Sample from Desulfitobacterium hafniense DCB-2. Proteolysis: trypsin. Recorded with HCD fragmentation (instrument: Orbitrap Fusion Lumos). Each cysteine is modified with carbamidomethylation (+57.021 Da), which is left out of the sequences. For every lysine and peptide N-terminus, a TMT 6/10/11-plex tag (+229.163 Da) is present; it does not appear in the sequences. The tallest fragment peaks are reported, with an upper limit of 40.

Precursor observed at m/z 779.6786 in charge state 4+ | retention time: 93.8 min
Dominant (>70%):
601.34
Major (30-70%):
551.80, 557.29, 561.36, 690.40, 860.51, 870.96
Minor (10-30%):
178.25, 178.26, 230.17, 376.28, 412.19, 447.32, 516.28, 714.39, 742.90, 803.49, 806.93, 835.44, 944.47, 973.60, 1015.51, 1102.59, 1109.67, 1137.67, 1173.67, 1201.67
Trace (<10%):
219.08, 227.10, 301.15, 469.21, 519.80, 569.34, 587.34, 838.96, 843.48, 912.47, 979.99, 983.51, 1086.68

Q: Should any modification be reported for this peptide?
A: Yes, this peptide carries oxidation on M5 and oxidation on M16.

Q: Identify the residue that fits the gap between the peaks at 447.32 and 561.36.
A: A residue mass of 114.04, that of asparagine (N), matches the observed gap of 114.04.

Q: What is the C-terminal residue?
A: Lysine (K)

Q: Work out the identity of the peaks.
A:
y1+ +K: 376.28
y2+ +A: 447.32
y3+ +N: 561.36
y4+ +E: 690.40
y5+ +L: 803.49
y6+ +G: 860.51
y7+ +L: 973.60
y8+ +I: 1086.68
b7++: 516.28
b8+ +A: 1102.59
b8++: 551.80
b9+ +V: 1201.67
b9++: 601.34
b11++ +PE: 714.39
b12++ +G: 742.90
b13++ +Q: 806.93
b14++ +G: 835.44
b15++ +A: 870.96
b16++ +M(+15.99): 944.47
b17++ +A: 979.99
b18++ +A: 1015.51
y6-NH3+: 843.48
b9-CH4SO+: 1137.67
a9+: 1173.67
internal AM(+15.99): 219.08
internal PE: 227.10
internal PEGQ: 412.19
internal PEGQG: 469.21
tag ion: 230.17

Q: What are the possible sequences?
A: RGELM(+15.99)QAAVPEGQGAM(+15.99)AAILGLENAK
Probability: 99%

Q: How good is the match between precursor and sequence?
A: +9.0 ppm, based on a calculated m/z of 779.6716.

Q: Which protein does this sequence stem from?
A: Malonyl CoA-acyl carrier protein transacylase (Dhaf_3818, B8FRS4), residues 115 to 140.

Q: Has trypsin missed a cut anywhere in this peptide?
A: 1 in total, after R1.

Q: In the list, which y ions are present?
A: y1, y2, y3, y4, y5, y6, y7 and y8.